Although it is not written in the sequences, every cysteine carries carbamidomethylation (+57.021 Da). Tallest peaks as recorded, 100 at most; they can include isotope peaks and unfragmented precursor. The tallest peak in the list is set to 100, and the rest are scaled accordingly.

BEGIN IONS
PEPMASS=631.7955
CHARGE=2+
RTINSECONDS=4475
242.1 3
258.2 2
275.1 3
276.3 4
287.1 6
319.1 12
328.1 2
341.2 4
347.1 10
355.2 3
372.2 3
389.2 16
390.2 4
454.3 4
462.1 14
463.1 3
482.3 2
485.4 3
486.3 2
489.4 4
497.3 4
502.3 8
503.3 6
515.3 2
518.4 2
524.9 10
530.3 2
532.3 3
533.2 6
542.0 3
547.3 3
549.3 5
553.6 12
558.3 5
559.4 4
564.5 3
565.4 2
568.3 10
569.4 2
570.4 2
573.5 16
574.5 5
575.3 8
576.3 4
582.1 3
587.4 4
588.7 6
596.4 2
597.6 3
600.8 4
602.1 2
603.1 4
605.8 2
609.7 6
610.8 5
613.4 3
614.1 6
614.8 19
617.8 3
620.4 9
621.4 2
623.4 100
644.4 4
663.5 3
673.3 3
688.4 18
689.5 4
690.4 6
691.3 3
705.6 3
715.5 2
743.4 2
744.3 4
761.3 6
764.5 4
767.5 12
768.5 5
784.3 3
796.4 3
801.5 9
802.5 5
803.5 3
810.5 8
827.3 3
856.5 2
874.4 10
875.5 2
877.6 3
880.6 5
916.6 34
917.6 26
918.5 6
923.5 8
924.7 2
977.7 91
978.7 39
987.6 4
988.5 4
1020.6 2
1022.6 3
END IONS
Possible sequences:
1. CWDLDAINQK: 0.99
Calculated mass: 1261.5761 Da
Error: +0.3 ppm
Intensity explained: 27%
Bond coverage: 6 of 9
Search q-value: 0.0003
From protein: Phenylacetic acid degradation operon negative regulatory protein (HNR31_001951, A0A7V9Z6Z9)
Protein positions: 174-183
Organism: Thermaerobacillus caldiproteolyticus
Precursor neutral mass: 1261.576 Da
Residues whose order the peaks leave open: C1-W2, N8-K10
Fragment ions: 916.6 -> y8 | 688.4 -> y6 | 573.5 -> y5 | 389.2 -> y3 | 462.1 -> b3 | 319.1 -> a2 | 874.4 -> b7 | 347.1 -> b2 | 801.5 -> y7 | 502.3 -> y4 | 575.3 -> b4 | 690.4 -> b5 | 761.3 -> b6 | 802.5 -> y7+i | 574.5 -> y5+i | 689.5 -> y6+i | 576.3 -> b4+i | 390.2 -> y3+i | 485.4 -> y4-17 | 547.3 -> a4 | 463.1 -> b3+i | 691.3 -> b5+i | 875.5 -> b7+i | 856.5 -> b7-18 | 743.4 -> b6-18 | 258.2 -> y2-17

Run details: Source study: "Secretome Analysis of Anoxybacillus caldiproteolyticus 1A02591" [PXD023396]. organism=Thermaerobacillus caldiproteolyticus. Sample details: strain: 1A02591; material: culture supernatant (secretome); medium: casein medium (0.3% casein, 0.2% yeast extract, artificial seawater, pH 7.5); time: 12 h growth at 55°C; extract: TCA/acetone precipitated proteins, trypsin digest; genome: JAEILW000000000. enzyme=trypsin. Which instrument and fragmentation? LTQ Orbitrap Elite and CID. Fragments were measured at unit resolution, so match them within 0.5 m/z.